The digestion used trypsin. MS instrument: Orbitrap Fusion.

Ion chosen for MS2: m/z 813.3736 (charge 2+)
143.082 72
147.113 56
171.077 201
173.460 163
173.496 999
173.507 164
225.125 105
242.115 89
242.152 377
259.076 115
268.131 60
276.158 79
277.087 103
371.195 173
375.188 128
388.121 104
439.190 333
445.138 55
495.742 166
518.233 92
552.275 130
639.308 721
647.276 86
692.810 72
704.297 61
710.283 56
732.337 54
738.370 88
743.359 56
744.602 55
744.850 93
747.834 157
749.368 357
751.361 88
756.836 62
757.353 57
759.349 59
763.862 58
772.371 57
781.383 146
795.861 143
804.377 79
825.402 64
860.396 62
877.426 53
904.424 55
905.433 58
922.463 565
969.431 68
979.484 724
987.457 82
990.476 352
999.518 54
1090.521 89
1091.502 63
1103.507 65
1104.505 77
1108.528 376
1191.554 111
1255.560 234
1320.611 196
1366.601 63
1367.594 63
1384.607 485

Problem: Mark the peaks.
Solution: 147.11 is y1 | 225.13 is b2-17 | 242.12 is int(GPS) | 242.15 is b2 | 259.08 is int(EM[+15.9949]-18) | 276.16 is y2 | 277.09 is int(EM[+15.9949]) | 371.20 is b3 | 439.19 is y3 | 518.23 is b4 | 552.28 is y4 | 639.31 is y5 | 647.28 is b5 | 692.81 is y12^2 | 704.30 is b6 | 738.37 is y6 | 747.83 is y13-18^2 | 756.84 is y13^2 | 781.38 is prec-64^2 | 804.38 is prec-18^2 | 825.40 is y7 | 905.43 is y8-17 | 922.46 is y8 | 979.48 is y9 | 987.46 is b9 | 1090.52 is y10-18 | 1091.50 is y10-17 | 1108.53 is y10 | 1255.56 is y11 | 1320.61 is y12-64 | 1366.60 is y12-18 | 1367.59 is y12-17 | 1384.61 is y12

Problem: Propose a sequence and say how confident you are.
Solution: LQEM[+15.9949]EGPSVSIM[+31.9898]EK, 90%

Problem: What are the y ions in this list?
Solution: y1, y2, y3, y4, y5, y6, y7, y8, y9, y10, y11, y12 and y13.

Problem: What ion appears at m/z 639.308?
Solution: What appears at m/z 639.308 is y5, namely the last 5 residues (SIMEK), charge 1+.